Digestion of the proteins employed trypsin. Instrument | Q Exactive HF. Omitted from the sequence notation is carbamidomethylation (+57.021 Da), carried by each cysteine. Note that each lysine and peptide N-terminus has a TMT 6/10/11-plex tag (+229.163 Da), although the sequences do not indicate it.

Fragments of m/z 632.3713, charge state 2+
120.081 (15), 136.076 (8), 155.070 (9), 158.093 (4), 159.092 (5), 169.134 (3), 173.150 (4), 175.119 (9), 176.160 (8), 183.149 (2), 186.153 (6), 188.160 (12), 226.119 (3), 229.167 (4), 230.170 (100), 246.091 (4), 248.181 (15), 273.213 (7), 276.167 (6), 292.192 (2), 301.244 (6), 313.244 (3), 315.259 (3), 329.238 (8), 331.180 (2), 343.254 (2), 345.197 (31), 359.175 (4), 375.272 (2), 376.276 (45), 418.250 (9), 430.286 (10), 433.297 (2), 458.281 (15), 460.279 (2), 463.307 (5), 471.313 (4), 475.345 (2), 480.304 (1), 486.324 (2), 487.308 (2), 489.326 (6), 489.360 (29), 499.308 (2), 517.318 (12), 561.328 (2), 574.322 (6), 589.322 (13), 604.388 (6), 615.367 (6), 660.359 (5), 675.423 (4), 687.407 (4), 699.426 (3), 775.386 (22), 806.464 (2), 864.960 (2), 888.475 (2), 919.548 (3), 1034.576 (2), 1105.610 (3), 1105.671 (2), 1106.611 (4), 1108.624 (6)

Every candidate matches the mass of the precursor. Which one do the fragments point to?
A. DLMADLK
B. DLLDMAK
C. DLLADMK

Candidate A.

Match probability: 99%
Ion assignments:
m/z 230.170: whole tag
m/z 376.276: y1
m/z 345.197: b1
m/z 489.360: y2
m/z 775.386: b5
m/z 458.281: b2
m/z 589.322: b3
m/z 430.286: a2
m/z 604.388: y3
m/z 660.359: b4
m/z 675.423: y4
m/z 919.548: y6
m/z 460.279: y6^2
m/z 888.475: b6
m/z 561.328: a3
m/z 806.464: y5